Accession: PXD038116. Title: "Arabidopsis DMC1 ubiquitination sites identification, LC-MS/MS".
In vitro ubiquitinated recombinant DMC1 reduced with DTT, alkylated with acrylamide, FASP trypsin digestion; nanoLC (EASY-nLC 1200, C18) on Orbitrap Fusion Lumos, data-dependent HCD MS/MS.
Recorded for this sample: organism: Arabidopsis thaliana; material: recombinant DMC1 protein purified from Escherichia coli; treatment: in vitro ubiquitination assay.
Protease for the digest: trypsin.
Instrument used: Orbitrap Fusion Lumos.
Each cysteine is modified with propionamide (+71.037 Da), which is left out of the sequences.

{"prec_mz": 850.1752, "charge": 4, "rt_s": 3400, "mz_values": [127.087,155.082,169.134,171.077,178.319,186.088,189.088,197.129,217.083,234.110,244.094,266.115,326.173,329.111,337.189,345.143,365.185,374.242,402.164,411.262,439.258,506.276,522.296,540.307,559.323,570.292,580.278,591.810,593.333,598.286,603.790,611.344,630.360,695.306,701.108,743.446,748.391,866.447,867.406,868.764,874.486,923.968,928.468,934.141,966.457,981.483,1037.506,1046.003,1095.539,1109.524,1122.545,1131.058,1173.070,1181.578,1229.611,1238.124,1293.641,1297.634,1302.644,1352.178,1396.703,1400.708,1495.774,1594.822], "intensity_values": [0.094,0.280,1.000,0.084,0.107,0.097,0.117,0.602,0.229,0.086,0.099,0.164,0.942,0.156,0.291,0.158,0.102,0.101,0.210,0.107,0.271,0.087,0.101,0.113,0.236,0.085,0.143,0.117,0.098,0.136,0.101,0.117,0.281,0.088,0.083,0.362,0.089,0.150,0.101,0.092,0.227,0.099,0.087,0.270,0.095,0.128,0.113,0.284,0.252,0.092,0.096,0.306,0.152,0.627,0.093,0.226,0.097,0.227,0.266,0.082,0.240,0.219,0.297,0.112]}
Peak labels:
y3 +NLK: 374.242
y5 +GQ: 559.323
y6 +A: 630.360
y7 +L: 743.446
y8 +M: 874.486
y9(2+) +H: 506.276
y11(2+) +GN: 591.810
y12 +D: 1297.634
y13 +V: 1396.703
y14 +V: 1495.774
y14(2+): 748.391
y17(2+) +DHV: 923.968
y18(2+) +D: 981.483
y19(2+) +E: 1046.003
y20(2+) +V: 1095.539
y21(2+) +A: 1131.058
y22(2+) +T: 1181.578
y23(2+) +I: 1238.124
y24(2+) +E: 1302.644
y24(3+): 868.764
y25(2+) +V: 1352.178
y26(2+) +P: 1400.708
y26(3+): 934.141
b2 +TD: 217.083
b3 +Q: 345.143
b4 +G: 402.164
b6 +PV: 598.286
y21-NH3(2+): 1122.545
y22-NH3(2+): 1173.070
y23-NH3(2+): 1229.611
y24-H2O(2+): 1293.641
b6-H2O: 580.278
a2: 189.088
a6: 570.292
internal GP-CO: 127.087
internal GP: 155.082
internal PV-CO: 169.134
internal QG: 186.088
internal PV: 197.129
internal DQ: 244.094
internal PVE: 326.173
internal PVEI: 439.258
internal PVPVE: 522.296
internal PVEIT: 540.307
internal PVEITA: 611.344
Plausible peptides:
1) TDQGPVPVEITAVEDDHVVVDGNHMLAGQNLK [very high, 99%]
Mods: none
Precursor mass error: +2.9 ppm
Intensity explained: 82%
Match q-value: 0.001
Observed mass: 3396.672 Da
Cleavage: one end was not made by the enzyme